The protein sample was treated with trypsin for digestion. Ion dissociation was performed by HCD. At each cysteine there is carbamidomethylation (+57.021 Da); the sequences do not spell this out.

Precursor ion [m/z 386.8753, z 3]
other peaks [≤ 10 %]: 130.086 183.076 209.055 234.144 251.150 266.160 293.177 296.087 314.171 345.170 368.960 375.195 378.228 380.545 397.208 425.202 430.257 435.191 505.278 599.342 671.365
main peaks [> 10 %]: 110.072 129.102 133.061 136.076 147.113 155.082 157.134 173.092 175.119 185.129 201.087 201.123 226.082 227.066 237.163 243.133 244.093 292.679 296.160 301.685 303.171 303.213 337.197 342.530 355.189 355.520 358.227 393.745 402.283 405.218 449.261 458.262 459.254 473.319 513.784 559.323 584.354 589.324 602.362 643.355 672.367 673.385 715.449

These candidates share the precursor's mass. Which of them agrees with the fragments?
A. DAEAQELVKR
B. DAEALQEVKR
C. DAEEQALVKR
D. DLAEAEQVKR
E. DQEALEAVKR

DQEALEAVKR, candidate E. Matched b and y ion counts: 3 for A, 3 for B, 3 for C, 3 for D and 12 for E.

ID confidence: secure
Assignments: 157.134 internal AL-CO | 173.092 internal EA-CO | 175.119 y1 | 183.076 internal EA-H2O | 185.129 internal AL | 201.087 internal EA | 226.082 b2-H2O | 227.066 b2-NH3 | 237.163 y4^2 | 243.133 internal LE | 244.093 b2 | 292.679 y5-H2O^2 | 296.160 internal EAL-H2O | 301.685 y5^2 | 303.213 y2 | 314.171 internal EAL | 358.227 y6^2 | 393.745 y7^2 | 402.283 y3 | 449.261 y8-H2O^2 | 458.262 y8^2 | 473.319 y4 | 513.784 y9-NH3^2 | 584.354 y5-H2O | 602.362 y5 | 715.449 y6